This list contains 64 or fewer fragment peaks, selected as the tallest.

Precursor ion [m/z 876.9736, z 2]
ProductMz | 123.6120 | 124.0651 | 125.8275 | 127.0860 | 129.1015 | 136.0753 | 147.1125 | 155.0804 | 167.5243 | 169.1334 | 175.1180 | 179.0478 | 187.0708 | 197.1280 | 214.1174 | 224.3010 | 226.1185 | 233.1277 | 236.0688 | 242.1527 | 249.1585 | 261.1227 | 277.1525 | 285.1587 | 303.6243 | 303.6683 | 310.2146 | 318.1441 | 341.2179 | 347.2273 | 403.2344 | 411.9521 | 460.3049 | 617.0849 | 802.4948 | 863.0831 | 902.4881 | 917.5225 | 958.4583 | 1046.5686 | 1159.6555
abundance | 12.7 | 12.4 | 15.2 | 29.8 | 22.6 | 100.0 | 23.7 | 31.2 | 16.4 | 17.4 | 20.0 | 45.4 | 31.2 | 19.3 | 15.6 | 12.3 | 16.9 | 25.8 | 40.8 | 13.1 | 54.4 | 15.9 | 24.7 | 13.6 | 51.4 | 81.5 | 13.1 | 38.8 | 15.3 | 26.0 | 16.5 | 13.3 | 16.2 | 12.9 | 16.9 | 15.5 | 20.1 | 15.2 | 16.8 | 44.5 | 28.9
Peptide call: YLGPYLEDTLQLSLK [0.99]
Explained intensity: 38%
Bond coverage: 8 of 14
Protein's organism: Homo sapiens
Observed mass: 1751.933 Da
Order not fixed by the main ion series: Y1-L2, G3-Y5, T9-Q11, S13-L14
Ion assignments: 129.1015 (y1-H2O), 136.0753 (immonium Y), 147.1125 (y1), 249.1585 (a2), 277.1525 (b2), 318.1441 (internal GPY), 347.2273 (y3), 460.3049 (y4), 802.4948 (y7), 917.5225 (y8), 1046.5686 (y9), 1159.6555 (y10)

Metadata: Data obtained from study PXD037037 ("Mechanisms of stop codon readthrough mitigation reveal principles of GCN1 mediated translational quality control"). Species listed for the study: Caenorhabditis elegans and Homo sapiens. Digestion protease: trypsin. Instrument = Q Exactive HF; fragmentation = HCD.